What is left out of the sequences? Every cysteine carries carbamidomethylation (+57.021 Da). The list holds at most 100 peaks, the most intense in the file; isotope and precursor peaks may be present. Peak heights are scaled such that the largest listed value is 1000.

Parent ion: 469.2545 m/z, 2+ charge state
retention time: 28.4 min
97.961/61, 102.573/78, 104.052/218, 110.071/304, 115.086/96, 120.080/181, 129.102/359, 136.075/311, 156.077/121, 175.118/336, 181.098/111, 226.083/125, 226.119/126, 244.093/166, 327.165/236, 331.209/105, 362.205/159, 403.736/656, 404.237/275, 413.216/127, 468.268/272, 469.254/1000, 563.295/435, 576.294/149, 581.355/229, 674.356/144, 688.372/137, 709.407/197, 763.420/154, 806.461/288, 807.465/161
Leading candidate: MPQLHGVR
Chance of being right: 99%
PTMs: none; Molecular formula: C40H68N14O10S; Precursor mass error: -2.0 ppm; Share of listed intensity explained: 53%; Bond coverage: 5 of 7; Source protein: ORM1-like protein 1 (ORMDL1, Q9P0S3); Protein positions: 139-146; Species: Homo sapiens; Precursor neutral mass: 936.494 Da; Order not shown by the fragments: L4-H5, G6-V7
Annotation:
104.052,Imm-M
110.071,Imm-H
175.118,y1
226.119,int(PQ)
331.209,y3
403.736,y7++
404.237,y7++ isotope
469.254,parent++
581.355,y5
709.407,y6
806.461,y7
807.465,y7 isotope

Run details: The sample under study is from Homo sapiens. Recorded for this sample: material: retinal pigment epithelium, organelle-enriched fraction; clinical group: early AMD (Minnesota Grading System stage 2). Protein cleavage by trypsin. Measured on Orbitrap Fusion Lumos.